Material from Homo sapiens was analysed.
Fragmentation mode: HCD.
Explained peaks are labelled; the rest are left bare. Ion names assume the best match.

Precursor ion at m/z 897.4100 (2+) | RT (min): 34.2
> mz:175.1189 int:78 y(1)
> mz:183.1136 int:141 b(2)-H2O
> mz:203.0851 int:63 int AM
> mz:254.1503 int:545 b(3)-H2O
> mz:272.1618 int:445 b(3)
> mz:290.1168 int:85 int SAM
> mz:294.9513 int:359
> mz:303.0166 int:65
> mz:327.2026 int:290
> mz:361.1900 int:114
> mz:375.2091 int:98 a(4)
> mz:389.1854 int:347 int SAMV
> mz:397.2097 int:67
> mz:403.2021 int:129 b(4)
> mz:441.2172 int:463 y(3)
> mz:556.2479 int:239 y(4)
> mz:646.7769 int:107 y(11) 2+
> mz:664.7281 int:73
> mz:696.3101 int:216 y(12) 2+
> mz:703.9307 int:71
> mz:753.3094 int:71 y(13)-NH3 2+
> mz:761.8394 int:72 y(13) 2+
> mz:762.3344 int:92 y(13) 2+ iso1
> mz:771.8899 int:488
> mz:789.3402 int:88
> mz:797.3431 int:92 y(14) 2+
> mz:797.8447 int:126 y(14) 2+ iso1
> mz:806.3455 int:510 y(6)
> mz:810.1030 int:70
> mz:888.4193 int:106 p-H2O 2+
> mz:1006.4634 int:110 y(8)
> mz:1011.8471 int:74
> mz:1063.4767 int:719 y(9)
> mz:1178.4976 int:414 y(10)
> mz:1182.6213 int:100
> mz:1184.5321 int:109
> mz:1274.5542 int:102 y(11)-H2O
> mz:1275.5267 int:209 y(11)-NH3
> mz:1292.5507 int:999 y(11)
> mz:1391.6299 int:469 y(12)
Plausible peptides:
1) ISAMVNN(deam)GSLSYDHER | 99%
Modifications: deamidation on N7; Precursor error: +0.2 ppm; Protein's organism: Homo sapiens; Observed mass: 1792.805 Da; Order taken from the database: I1-S2, S9-L10, S11-Y12, H14-E15